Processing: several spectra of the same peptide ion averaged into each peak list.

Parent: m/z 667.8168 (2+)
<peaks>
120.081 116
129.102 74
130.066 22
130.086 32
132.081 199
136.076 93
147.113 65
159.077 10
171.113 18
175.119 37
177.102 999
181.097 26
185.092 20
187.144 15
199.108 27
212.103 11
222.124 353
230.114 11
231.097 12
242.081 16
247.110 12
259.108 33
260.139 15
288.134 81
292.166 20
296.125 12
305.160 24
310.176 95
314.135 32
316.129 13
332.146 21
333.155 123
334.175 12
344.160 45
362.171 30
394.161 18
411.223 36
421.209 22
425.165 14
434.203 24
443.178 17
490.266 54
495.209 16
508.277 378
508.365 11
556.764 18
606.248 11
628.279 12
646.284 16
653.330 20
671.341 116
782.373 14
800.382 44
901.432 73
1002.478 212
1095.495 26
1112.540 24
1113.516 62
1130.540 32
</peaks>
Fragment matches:
- y1 +K, 147.113
- y2 +Y, 310.176
- y3 +T, 411.223
- y4 +P, 508.277
- y5 +Y, 671.341
- y6 +E, 800.382
- y7 +T, 901.432
- y8 +T, 1002.478
- y9 +Q, 1130.540
- b2 +[Carbamidomethyl]-FQ, 333.155
- b3 +T, 434.203
- y1-H2O, 129.102
- y1-NH3, 130.086
- y2-H2O, 292.166
- y4-H2O, 490.266
- y5-H2O, 653.330
- y6-H2O, 782.373
- y9-NH3, 1113.516
- y9-H2O(2+), 556.764
- b2-NH3, 316.129
- b5-H2O, 646.284
- a1, 177.102
- a2, 305.160
- internal PT-CO, 171.113
- internal PT-H2O, 181.097
- internal PT, 199.108
- internal QT-H2O, 212.103
- internal QT, 230.114
- internal TE, 231.097
- internal TTE-H2O, 314.135
- internal TTE, 332.146
- internal YPT-H2O, 344.160
- internal YPT, 362.171
- internal TEY, 394.161
- internal TTEY, 495.209
- immonium F, 120.081
- immonium Y, 136.076
ID: [Carbamidomethyl]-FQTTEYPTYK
Conf.: confident
Explained intensity: 76%
Cleavages seen: 9 of 9

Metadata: Sample origin: Escherichia coli. Fragmentation technique: HCD.